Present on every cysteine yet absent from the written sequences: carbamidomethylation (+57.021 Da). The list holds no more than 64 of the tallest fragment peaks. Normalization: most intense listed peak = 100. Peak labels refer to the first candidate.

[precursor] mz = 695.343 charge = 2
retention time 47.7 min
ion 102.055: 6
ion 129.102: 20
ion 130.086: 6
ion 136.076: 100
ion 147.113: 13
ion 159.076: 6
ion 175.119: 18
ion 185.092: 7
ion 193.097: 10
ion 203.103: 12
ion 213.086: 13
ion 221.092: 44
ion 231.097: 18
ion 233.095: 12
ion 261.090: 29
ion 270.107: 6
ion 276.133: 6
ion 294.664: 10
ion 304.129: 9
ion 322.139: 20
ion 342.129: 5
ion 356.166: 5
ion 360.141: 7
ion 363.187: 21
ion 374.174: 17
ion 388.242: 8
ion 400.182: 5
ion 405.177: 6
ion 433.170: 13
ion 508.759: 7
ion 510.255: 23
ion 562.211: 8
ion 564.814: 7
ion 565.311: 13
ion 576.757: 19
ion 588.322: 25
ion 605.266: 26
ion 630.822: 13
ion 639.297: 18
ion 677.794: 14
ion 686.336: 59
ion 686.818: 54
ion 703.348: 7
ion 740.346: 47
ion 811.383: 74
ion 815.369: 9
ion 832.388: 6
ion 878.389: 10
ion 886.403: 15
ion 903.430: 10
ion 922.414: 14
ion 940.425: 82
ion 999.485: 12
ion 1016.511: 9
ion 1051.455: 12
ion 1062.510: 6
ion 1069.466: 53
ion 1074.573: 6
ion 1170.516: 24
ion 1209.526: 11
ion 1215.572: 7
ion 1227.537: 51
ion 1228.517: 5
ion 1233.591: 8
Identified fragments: y(1)+ +R 175.119 | y(3)+ +GR 388.242 | y(5)+ +AE 588.322 | y(6)+ +D 703.348 | y(7)+ +E 832.388 | y(8)+ +A 903.430 | y(9)+ +L 1016.511 | y(9)++ 508.759 | y(11)++ +MI 630.822 | b(2)+ +EM 261.090 | b(3)+ +I 374.174 | b(11)+ 1215.572 | y(7)-NH3+ 815.369 | y(8)-NH3+ 886.403 | y(9)-NH3+ 999.485 | b(3)-H2O+ 356.166 | a(1)+ 102.055 | a(2)+ 233.095 | prec-H2O++ 686.336
Candidate: EMILAEDAEGRR (99%)
Mods: none; Calculated mass: 1388.6718 Da; Share of listed intensity explained: 22%; Cleavages seen: 9 of 11; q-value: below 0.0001; Observed mass: 1388.671 Da; Residues whose order the peaks leave open: A8-E9, G10-R11
Probable co-eluting peptide: YGTEEATEFSEK (2+), giving y(1)+ 147.113 | b(2)+ 221.092 | b(3)+ 322.139 | y(3)+ 363.187 | y(4)+ 510.255 | y(5)+ 639.297 | y(6)+ 740.346 | y(7)+ 811.383 | y(8)+ 940.425 | y(9)+ 1069.466 | y(10)+ 1170.516 | y(11)+ 1227.537

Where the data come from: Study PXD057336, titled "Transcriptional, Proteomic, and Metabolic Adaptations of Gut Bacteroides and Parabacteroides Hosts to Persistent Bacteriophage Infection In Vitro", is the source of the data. For digestion, trypsin was used. Precursors were fragmented using HCD; instrument: Orbitrap Exploris 480.